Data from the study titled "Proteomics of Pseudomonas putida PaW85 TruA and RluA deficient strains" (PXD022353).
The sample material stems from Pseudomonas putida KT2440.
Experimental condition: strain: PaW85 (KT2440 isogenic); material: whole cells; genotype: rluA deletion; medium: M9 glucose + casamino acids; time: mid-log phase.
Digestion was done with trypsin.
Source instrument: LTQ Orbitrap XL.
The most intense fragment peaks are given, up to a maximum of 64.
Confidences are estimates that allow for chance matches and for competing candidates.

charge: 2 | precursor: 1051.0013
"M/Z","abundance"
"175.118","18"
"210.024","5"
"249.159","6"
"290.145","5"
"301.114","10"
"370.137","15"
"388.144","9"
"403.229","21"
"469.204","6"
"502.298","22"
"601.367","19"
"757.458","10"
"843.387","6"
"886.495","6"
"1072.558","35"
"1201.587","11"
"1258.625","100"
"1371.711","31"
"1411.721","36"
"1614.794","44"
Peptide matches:
1. DGQSVDQLGEGEEGVVVLDR, probability 0.99
Error: -4.3 ppm
Explained intensity: 86%
Bond coverage: 13 of 19
Protein's organism: Pseudomonas putida
Precursor neutral mass: 2099.988 Da
Order not shown by the fragments: D1-Q3, D6-Q7, G9-E10, G11-E12, G14-V15
Labelled peaks: 175.118 is y1 | 290.145 is y2 | 403.229 is y3 | 502.298 is y4 | 601.367 is y5 | 757.458 is y7 | 886.495 is y8 | 1072.558 is y10 | 1258.625 is y12 | 1371.711 is y13 | 1614.794 is y15 | 301.114 is b3 | 388.144 is b4 | 843.387 is b8 | 370.137 is b4-18 | 469.204 is b5-18